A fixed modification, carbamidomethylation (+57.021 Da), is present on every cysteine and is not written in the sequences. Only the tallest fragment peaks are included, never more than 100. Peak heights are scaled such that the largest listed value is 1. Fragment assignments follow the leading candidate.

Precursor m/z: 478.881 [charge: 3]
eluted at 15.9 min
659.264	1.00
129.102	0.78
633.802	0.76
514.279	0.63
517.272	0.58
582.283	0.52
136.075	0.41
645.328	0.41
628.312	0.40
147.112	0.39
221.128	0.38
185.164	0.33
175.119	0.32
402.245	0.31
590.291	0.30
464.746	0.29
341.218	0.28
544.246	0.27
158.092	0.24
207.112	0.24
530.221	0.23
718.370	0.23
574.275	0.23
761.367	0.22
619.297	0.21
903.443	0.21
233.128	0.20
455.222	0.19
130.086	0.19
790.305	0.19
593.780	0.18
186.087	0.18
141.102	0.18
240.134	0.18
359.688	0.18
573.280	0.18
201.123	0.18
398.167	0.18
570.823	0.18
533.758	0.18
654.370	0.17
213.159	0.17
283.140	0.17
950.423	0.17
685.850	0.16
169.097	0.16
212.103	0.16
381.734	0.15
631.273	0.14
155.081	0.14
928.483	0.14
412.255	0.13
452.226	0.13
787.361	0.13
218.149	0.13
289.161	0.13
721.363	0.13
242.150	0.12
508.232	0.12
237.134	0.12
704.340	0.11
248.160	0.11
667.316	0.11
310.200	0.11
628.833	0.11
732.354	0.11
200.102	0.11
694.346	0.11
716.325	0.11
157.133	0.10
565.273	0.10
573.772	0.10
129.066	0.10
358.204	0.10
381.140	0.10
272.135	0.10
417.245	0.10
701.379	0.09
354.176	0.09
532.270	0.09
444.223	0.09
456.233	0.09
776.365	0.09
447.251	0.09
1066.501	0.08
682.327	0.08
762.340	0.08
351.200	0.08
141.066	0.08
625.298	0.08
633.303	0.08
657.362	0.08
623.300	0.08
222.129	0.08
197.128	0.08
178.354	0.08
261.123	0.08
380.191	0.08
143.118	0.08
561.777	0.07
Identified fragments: {"y1": 175.119, "y2": 289.161, "y3": 402.245, "y4": 517.272, "y5": 645.328, "y6": 776.365, "b2": 272.135, "b4": 530.221, "b5": 659.264, "b6": 790.305, "y1-NH3": 158.092}
Call: DREEEMQDLNR
Certainty: 99%
Modified residues: none | Calculated monoisotopic mass: 1433.6205 Da | Intensity explained: 19% | Observed mass: 1433.621 Da | Order taken from the database: D1-R2

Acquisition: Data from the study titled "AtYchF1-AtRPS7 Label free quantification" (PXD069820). Organism: Arabidopsis thaliana. Label-free proteomics of Arabidopsis seedlings overexpressing AtYchF1 or AtRPS7 in their respective knockdown mutant backgrounds. Lines expressing interaction-deficient mutant forms are included to assess the functional significance of the YchF1–RPS7 interaction, with Columbia wild type as a control. Sample details: material: whole seedlings; time: 11 days old. The peptides come from proteins digested with trypsin. The mass spectrometer used was Orbitrap Fusion Lumos, with HCD as the fragmentation method.